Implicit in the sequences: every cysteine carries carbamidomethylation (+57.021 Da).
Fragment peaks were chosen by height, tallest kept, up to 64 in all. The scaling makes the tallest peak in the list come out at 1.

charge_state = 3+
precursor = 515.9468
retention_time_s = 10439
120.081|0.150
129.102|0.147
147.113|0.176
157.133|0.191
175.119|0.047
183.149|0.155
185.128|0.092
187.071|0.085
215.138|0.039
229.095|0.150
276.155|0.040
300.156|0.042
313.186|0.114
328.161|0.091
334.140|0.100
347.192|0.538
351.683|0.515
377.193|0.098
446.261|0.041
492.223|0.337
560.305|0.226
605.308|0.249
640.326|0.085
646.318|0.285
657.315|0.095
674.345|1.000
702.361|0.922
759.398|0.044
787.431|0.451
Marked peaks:
- 147.113: y1
- 276.155: y2
- 347.192: y3
- 446.261: y4
- 560.305: y5
- 674.345: y6
- 787.431: y7
- 185.128: b2
- 313.186: b3
- 646.318: b6
- 759.398: b7
- 129.102: y1-H2O
- 657.315: y6-NH3
- 157.133: a2
- 187.071: int. GE
- 229.095: int. NN
- 300.156: int. GEI
- 328.161: int. NNV
- 334.140: int. FGE
- 120.081: Imm-F
Sequence: LAQFGEILNNVAEK
Estimated confidence: near certain
Mods: none
Molecular formula: C69H112N18O22
Matched intensity: 62%
Bonds covered: 10 of 13
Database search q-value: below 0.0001
Source protein: Arginine--tRNA ligase (argS, Q88CU1)
Protein positions: 501-514
Precursor neutral mass: 1544.819 Da

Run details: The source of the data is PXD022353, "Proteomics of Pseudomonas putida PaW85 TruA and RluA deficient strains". Sample from Pseudomonas putida KT2440. Sample conditions: strain: PaW85 (KT2440 isogenic); material: whole cells; genotype: wild type; medium: M9 glucose + casamino acids; time: mid-log phase. Cleavage enzyme: trypsin. The instrument in this experiment was LTQ Orbitrap XL.